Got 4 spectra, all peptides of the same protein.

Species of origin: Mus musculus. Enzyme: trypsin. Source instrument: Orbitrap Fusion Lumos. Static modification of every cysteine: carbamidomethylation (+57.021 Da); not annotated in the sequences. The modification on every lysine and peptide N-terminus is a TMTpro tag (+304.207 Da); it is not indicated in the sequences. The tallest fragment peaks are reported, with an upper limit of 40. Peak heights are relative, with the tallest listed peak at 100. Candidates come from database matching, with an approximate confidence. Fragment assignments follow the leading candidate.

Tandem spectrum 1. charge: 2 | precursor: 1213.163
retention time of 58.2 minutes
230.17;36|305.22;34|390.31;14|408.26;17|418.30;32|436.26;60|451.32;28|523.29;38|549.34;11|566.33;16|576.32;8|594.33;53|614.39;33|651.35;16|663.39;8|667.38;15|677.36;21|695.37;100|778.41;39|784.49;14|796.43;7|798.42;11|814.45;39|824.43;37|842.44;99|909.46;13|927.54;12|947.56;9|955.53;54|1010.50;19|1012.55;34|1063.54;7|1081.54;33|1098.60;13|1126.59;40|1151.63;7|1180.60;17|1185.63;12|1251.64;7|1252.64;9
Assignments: 451.32 y1 +K, 614.39 y2 +Y, 784.49 y4 +GI, 947.56 y5 +Y, 418.30 b1 +L, 549.34 b2 +M, 663.39 b3 +N, 778.41 b4 +D, 909.46 b5 +M, 1010.50 b6 +T, 1081.54 b7 +A, 1180.60 b8 +V, 1251.64 b9 +A, 1063.54 b7-H2O, 390.31 a1, 305.22 intact tag, 1252.64 b9 isotope
Peptide: LMNDMTAVALNYGIYK
ID confidence: 0.99

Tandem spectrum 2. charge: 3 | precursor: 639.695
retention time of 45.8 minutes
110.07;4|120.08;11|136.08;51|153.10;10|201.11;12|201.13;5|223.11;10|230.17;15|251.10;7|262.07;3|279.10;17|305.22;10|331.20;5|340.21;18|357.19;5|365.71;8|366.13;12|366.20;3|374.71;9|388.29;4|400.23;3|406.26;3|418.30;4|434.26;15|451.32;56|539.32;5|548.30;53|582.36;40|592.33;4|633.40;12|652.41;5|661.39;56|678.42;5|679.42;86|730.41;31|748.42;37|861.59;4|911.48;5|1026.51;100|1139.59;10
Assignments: 451.32 y1 +K, 582.36 y2 +M, 679.42 y3 +P, 340.21 y3++, 434.26 b1 +E, 548.30 b2 +N, 661.39 b3 +L, 748.42 b4 +S, 911.48 b5 +Y, 1026.51 b6 +D, 1139.59 b7 +L, 730.41 b4-H2O, 406.26 a1, 633.40 a3, 223.11 int. SY-CO, 251.10 int. SY, 279.10 int. YD, 366.13 int. SYD, 136.08 Imm-Y, 305.22 intact tag
Peptide: ENLSYDLVPMK
ID confidence: 0.99

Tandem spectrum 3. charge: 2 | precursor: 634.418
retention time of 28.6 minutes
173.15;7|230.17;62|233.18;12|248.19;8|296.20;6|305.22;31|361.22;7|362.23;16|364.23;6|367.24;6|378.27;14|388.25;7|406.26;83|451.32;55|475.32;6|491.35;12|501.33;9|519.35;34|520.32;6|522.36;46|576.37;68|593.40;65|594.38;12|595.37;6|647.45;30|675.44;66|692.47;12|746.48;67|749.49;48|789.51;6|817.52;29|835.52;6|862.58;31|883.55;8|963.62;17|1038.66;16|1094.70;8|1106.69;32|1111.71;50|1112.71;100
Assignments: 451.32 y1 +K, 522.36 y2 +A, 593.40 y3 +A, 692.47 y4 +V, 749.49 y5 +G, 862.58 y6 +I, 406.26 b1 +T, 519.35 b2 +I, 576.37 b3 +G, 675.44 b4 +V, 746.48 b5 +A, 817.52 b6 +A, 501.33 b2-H2O, 378.27 a1, 491.35 a2, 647.45 a4, 789.51 a6, 305.22 intact tag
Peptide: TIGVAAK
ID confidence: 0.99

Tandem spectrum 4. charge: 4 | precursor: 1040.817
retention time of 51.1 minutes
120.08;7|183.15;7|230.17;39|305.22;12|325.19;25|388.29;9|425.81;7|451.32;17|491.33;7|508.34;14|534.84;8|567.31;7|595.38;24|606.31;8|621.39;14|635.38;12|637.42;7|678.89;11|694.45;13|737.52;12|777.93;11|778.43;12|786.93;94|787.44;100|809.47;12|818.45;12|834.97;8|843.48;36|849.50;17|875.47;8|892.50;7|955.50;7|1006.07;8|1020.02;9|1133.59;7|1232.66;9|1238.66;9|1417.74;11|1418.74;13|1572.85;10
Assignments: 451.32 y1 +K, 508.34 y2 +G, 595.38 y3 +S, 694.45 y4 +V, 809.47 y5 +D, 621.39 y6++ +K, 737.52 b1 +K, 425.81 b2++ +L, 491.33 b3++ +M, 534.84 b4++ +S, 635.38 b6++ +SN, 678.89 b7++ +S, 1572.85 b9 +TD, 786.93 b9++, 843.48 b10++ +L, 777.93 b9-H2O++, 778.43 b9-NH3++, 834.97 b10-NH3++, 325.19 int. PLN, 567.31 int. PLNIE, 120.08 Imm-F, 305.22 intact tag, 787.44 b9++ isotope
Peptide: KLMSSNSTDLPLNIECFMNDKDVSGK
ID confidence: 0.99

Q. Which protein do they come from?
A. Heat shock protein 105 kDa (Hsph1, Q61699).

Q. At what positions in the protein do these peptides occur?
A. TIGVAAK (47-53), ENLSYDLVPMK (85-95), LMNDMTAVALNYGIYK (170-185), KLMSSNSTDLPLNIECFMNDKDVSGK (275-300).

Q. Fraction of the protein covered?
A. 60 out of 858 residues (7%).